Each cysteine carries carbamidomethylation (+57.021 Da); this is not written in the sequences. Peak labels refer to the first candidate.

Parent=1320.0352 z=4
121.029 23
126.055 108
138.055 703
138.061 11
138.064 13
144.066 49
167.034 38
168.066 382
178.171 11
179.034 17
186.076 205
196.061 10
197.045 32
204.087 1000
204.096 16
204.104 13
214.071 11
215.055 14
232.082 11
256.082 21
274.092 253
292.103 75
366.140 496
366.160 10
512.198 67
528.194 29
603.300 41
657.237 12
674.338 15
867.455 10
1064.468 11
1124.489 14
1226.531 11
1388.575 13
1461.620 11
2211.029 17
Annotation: -
Candidate: unidentified
Neutral mass: 5276.112 Da

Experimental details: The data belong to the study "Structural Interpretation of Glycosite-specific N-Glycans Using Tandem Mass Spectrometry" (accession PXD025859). Experimental condition: organism: Mus musculus; material: brain; treatment: untreated; extract: C18 desalting, MAX then HILIC glycopeptide enrichment. The digesting enzyme was trypsin. The fragmentation method was HCD, and the measurements were made on Orbitrap Fusion Lumos.